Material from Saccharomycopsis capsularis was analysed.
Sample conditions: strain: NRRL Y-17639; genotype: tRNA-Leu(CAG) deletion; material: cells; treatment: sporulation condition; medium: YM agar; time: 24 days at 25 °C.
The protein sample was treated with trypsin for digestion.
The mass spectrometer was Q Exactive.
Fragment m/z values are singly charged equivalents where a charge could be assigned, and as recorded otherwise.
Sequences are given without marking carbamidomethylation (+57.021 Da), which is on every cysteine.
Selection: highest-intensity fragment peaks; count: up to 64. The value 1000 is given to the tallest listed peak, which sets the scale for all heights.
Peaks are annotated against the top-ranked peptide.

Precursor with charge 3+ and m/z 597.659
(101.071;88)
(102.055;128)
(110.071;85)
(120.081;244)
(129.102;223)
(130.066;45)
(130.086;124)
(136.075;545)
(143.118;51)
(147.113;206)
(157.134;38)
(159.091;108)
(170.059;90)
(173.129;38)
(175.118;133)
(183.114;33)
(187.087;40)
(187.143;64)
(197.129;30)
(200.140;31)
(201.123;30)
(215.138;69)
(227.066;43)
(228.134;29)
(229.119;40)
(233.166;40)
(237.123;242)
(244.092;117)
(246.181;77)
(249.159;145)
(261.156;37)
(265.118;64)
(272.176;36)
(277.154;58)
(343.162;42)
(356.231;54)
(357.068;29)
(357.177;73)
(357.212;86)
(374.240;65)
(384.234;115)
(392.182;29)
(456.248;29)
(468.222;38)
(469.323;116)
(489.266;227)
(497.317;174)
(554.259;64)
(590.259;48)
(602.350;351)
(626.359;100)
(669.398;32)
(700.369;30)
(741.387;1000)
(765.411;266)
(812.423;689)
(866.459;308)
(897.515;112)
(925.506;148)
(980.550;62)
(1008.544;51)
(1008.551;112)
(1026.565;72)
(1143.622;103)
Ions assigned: y1 at 147.113; y2 at 246.181; y3 at 374.240; y4 at 489.266; y5 at 602.350; y6 at 765.411; y7 at 866.459; b3 at 384.234; b4 at 497.317; b4 2+ at 249.159; b5 at 626.359; b6 at 741.387; b7 at 812.423; b8 at 925.506; y1-H2O at 129.102; y1-NH3 at 130.086; y3-NH3 at 357.212; b9-H2O at 1008.544; b12-H2O 2+ at 700.369; a4 at 469.323; a8 at 897.515; int. LT-CO at 187.143; int. LT-H2O at 197.129; int. LN-CO at 200.140; int. LD-CO at 201.123; int. LT at 215.138; int. LN at 228.134; int. LD at 229.119; int. TY-CO at 237.123; int. DQ at 244.092; int. TY at 265.118; int. YL at 277.154; int. DQV at 343.162; int. NIE at 357.177; int. YLD at 392.182; Imm-Q at 101.071; Imm-E at 102.055; Imm-Y at 136.075
Interpretation: RLNIEDALTYLDQVK
Confidence in the match: high
Modified residues: none
Matched intensity: 79%
Observed mass: 1789.955 Da